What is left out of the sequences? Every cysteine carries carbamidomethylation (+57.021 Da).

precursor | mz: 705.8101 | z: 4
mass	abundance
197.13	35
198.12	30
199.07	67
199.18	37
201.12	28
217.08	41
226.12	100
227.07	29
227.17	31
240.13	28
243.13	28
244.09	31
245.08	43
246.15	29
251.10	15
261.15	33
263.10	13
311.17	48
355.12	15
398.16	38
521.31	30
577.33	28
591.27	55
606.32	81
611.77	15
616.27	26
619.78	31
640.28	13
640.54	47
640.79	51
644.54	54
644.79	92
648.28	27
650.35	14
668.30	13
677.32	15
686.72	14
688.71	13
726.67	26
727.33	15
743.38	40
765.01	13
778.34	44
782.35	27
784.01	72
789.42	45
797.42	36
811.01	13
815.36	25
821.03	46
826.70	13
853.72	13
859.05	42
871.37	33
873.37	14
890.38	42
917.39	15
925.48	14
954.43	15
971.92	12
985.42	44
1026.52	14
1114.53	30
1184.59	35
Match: EDPQGDAAQKTDTSHHDQDHPTFNK picked at isotope +1
Reliability: medium
Also possible: EDPQ(+0.98)GDAAQKTDTSHHDQDHPTFNK, very low; EDPQGDAAQ(+0.98)KTDTSHHDQDHPTFNK, very low
Protein match: Alpha-1-antitrypsin (SERPINA1, P01009)
Precursor neutral mass: 2819.211 Da (M+1 peak)
Labelled peaks under the best match:
261.15  y2
606.32  y5
743.38  y6
619.78  y10^2
782.35  y13^2
890.38  y15^2
954.43  y16^2
726.67  y19^3
765.01  y20^3
784.01  y21^3
826.70  y22^3
859.05  y23^3
644.54  y23^4
245.08  b2
917.39  b17^2
227.07  b2-H2O
217.08  a2
244.09  internal GDA
398.16  internal DPQG
644.79  y23^4+i

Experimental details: Organism: Homo sapiens. Fragmentation was done with HCD.